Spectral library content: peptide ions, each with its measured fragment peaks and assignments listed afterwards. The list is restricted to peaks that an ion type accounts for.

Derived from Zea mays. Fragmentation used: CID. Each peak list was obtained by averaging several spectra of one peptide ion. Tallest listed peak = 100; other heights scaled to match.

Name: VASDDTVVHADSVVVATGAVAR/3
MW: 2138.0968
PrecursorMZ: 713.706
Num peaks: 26
473.275 39 y5
574.321 67 y6
590.256 15 b12-H2O++
599.265 17 b12++
639.791 13 b13-H2O++
645.358 100 y7
648.797 11 b13++
676.858 14 y14++
688.305 6 b7
689.323 8 b14-H2O++
698.328 15 b14++
726.397 11 y15++
744.425 77 y8
843.492 36 y9
883.957 9 y18++
941.475 10 y19++
942.558 7 y10
984.990 61 y20++
1020.508 31 y21++
1029.589 7 y11
1144.617 8 y12
1179.511 7 b12-H2O
1197.523 12 b12
1215.655 9 y13
1278.585 6 b13-H2O
1296.590 13 b13
Confidence: firm

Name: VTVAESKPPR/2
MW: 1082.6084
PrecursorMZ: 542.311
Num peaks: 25
272.160 5 internal TVA
282.176 8 b3-H2O
300.145 4 internal VAE
351.209 4 y3-H2O
369.218 38 y3
371.224 10 b4
392.712 14 y7++
401.195 5 internal TVAE
442.246 26 y8++
472.269 3 a5
482.248 3 b5-H2O
492.769 30 y9++
497.310 13 y4
500.266 6 b5
533.798 6 prec-NH3++
584.342 48 y5
587.290 2 b6
695.370 4 y6-H2O
713.384 63 y6
766.412 6 y7-H2O
767.386 6 y7-NH3
784.420 100 y7
866.459 4 y8-NH3
883.487 61 y8
984.535 14 y9
Confidence: firm

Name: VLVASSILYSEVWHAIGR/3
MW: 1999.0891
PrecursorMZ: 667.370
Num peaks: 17
312.223 13 b3
416.254 22 y4
553.312 59 y5
609.299 35 y10++
722.379 39 y12++
739.390 86 y6
765.894 51 y13++
809.409 65 y14++
838.452 32 y7
844.929 69 y15++
845.430 93 y15++ isotope
885.454 18 y16-H2O++
894.464 100 y16++
951.007 13 y17++
1054.522 62 y9
1217.594 55 y10
1330.651 15 y11
Confidence: firm